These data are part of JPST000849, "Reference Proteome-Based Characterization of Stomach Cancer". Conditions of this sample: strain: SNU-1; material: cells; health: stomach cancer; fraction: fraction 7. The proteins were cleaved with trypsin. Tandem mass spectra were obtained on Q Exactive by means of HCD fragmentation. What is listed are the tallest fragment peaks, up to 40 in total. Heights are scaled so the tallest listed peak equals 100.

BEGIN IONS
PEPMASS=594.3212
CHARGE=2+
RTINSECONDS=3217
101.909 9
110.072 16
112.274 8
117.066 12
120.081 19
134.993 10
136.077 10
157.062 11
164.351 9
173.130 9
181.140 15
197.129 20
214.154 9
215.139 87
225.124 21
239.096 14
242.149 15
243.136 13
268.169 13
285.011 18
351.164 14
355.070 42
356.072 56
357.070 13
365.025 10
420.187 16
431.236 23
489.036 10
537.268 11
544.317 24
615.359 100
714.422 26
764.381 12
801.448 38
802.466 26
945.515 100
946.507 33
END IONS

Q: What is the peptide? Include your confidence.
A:
* ELGSSVALYSR[Label:13C(6)] - 0.99

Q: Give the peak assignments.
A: 181.140: y1, 268.169: y2, 431.236: y3, 544.317: y4, 615.359: y5, 714.422: y6, 801.448: y7, 945.515: y9, 243.136: b2, 225.124: b2-H2O, 215.139: a2, 136.077: imm(Y)

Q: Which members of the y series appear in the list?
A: y1, y2, y3, y4, y5, y6, y7 and y9.

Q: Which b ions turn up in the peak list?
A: b2.

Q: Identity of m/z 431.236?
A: m/z 431.236, ion y3, the last 3 residues (YSR), charge 1+.

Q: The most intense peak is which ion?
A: For m/z 945.515, the assignment is y9: the last 9 residues (GSSVALYSR), charge 1+.